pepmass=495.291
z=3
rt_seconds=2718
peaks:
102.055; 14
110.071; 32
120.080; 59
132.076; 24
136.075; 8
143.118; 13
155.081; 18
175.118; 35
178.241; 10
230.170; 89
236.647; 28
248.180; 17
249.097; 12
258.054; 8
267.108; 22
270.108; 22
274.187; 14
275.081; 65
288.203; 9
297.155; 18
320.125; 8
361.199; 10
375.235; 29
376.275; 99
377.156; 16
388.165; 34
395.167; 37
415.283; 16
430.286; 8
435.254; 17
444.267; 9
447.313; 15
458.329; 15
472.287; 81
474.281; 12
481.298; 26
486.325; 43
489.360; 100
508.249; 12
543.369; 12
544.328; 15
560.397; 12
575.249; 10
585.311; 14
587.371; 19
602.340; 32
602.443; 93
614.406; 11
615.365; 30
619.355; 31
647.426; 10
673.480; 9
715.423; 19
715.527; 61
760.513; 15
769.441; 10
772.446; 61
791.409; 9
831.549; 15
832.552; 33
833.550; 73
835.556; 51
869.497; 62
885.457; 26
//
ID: AGK(+229.16)EPGLQIWR [confident, 99%]
Chemical formula: C65[13C]4H111N18[15N]O17; Monoisotopic mass: 1482.8510 Da; Cleavages seen: 8 of 10; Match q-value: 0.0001; Neutral mass: 1482.851 Da; Order not shown by the fragments: A1-K3
Matched peaks:
mz,ion
102.055,imm E
175.118,y1
230.170,tag ion
361.199,y2
435.254,y7(2+)
458.329,a3
474.281,y3
486.325,b3
585.311,y4-17
587.371,a4
602.340,y4
615.365,b4
715.423,y5
769.441,b6
772.446,y6
869.497,y7

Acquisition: Taxonomy: Felis catus. Experimental condition: material: kidney medulla. The protease here was trypsin. The measurements were made on Orbitrap Fusion Lumos.